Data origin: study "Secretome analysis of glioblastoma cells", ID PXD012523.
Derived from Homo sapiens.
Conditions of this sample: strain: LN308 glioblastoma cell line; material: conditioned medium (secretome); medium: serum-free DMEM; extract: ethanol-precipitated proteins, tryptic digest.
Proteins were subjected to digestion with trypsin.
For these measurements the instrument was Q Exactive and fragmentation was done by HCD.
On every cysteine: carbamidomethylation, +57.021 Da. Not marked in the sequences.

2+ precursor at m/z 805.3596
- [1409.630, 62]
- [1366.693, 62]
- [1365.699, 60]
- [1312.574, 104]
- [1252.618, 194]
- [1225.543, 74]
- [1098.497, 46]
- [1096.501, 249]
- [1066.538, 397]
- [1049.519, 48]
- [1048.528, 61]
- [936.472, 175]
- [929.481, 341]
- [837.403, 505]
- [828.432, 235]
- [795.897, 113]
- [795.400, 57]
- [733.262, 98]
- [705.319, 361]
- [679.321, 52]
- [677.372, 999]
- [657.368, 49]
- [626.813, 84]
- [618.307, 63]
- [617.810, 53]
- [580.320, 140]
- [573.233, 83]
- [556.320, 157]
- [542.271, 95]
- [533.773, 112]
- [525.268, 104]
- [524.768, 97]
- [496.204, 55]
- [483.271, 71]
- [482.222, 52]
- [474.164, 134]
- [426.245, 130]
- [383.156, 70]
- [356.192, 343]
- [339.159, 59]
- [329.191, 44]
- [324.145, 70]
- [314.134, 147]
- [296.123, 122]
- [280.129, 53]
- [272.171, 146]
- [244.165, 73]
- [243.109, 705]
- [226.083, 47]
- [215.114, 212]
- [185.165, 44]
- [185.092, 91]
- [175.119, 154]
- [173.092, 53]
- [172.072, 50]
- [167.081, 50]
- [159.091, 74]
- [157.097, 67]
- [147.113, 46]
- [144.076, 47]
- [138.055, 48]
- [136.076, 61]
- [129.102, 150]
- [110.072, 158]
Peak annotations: 175.12 (y1 +R), 329.19 (y3 +PG), 426.25 (y4 +P), 483.27 (y5 +G), 580.32 (y6 +P), 677.37 (y7 +P), 837.40 (y8 +C), 936.47 (y9 +V), 1096.50 (y10 +C), 1225.54 (y11 +E), 1312.57 (y12 +S), 1409.63 (y13 +P), 705.32 (y13++), 215.11 (y2-NH3), 280.13 (b3-H2O), 496.20 (b5-H2O), 173.09 (a2), 296.12 (internal PSE-H2O), 314.13 (internal PSE), 474.16 (internal PSEC), 573.23 (internal PSECV), 733.26 (internal PSECVC)
Sequence: EAPSECVCPPGPPGR
Probability: 0.99
Elemental formula: C66H104N20O23S2
Calculated monoisotopic mass: 1608.7025 Da
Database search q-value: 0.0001
Protein: Collagen alpha-1(XXIII) chain (COL23A1, Q86Y22)
Location: 111-125
Taxon: Homo sapiens
Neutral mass: 1608.705 Da
Residues whose order the peaks leave open: E1-A2, P13-G14